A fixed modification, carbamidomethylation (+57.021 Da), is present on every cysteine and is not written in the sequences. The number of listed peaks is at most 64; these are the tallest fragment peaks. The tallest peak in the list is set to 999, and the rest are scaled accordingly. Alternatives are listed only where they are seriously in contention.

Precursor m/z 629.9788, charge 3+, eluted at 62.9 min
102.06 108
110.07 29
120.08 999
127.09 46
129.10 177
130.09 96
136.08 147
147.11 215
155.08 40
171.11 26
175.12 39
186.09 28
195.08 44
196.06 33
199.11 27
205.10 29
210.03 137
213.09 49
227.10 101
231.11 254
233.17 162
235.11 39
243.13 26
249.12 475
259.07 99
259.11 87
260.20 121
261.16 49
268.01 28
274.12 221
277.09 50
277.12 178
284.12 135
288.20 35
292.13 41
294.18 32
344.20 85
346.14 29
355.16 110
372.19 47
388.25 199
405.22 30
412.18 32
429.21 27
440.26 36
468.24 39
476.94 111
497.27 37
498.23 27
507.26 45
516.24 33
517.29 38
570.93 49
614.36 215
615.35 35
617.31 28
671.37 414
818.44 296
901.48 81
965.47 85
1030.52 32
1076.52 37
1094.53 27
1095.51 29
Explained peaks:
a1	102.06
immonium F	120.08
int GP-28	127.09
y1-18	129.10
y1-17	130.09
y1	147.11
int GP	155.08
int IG	171.11
int PE-28	199.11
int FG	205.10
int PE	227.10
int FI-28	233.17
int SF	235.11
int LE	243.13
a2	249.12
int EM[Oxidation]-18	259.07
b2-18	259.11
y2	260.20
int FI	261.16
int GSF-18	274.12
int EM[Oxidation]	277.09
b2	277.12
int GPE	284.12
int GSF	292.13
int PEGA	355.16
b3-18	372.19
y4	388.25
b4-18	429.21
int PEGAL	468.24
b5-18	516.24
y5	517.29
y6	614.36
y7	671.37
y8	818.44
y9-64	901.48
y9	965.47
y10-64	1030.52
y10-18	1076.52
y10	1094.53
Potential peptides:
#1 EFIGSFLEM[Oxidation]FGPEGALK (prob. 99%)
Modified residues: oxidation on M9
Chemical formula: C88H130N18O26S
Precursor error: +1.1 ppm
Bond coverage: 10 of 16
Protein: Choline-phosphate cytidylyltransferase A (PCYT1A, P49585)
Organism: Homo sapiens
Precursor neutral mass: 1886.915 Da

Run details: Organism(s): Homo sapiens. Protein digestion was performed with trypsin. Fragmentation was carried out by HCD.